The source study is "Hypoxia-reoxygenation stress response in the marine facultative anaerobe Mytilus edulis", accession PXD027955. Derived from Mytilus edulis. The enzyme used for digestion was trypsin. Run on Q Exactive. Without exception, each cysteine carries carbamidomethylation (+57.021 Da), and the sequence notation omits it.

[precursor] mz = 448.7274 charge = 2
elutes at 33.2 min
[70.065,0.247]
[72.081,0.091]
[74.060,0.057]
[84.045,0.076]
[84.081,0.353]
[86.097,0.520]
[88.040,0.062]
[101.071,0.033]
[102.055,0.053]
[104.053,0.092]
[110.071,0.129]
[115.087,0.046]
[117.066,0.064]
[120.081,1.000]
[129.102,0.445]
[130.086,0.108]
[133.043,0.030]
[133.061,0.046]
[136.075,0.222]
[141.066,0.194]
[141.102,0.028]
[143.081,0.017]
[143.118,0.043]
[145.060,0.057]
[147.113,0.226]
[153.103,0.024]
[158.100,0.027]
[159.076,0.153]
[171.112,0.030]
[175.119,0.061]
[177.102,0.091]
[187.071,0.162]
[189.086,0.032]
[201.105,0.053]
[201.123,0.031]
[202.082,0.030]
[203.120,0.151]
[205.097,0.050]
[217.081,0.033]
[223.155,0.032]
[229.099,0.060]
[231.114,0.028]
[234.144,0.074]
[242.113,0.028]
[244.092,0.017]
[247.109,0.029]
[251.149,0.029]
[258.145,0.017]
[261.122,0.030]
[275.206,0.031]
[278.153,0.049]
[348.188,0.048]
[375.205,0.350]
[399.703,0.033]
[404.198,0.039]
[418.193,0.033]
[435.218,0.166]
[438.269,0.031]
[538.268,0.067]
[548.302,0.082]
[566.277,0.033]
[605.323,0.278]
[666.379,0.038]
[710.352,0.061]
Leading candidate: SGFGISNSK
Match probability: 0.99
Elemental formula: C38H61N11O14 | Calculated mass: 895.4399 Da | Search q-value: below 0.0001 | Neutral mass: 895.440 Da | Order not shown by the fragments: S1-G2
Annotated peaks:
Imm-K-NH3	84.081
Imm-L/I	86.097
a2	117.066
Imm-F	120.081
y1-H2O	129.102
y1-NH3	130.086
b2	145.060
y1	147.113
y2	234.144
internal GIS	258.145
y3	348.188
internal GFGI	375.205
y4-NH3	418.193
y4	435.218
y5	548.302
y6	605.323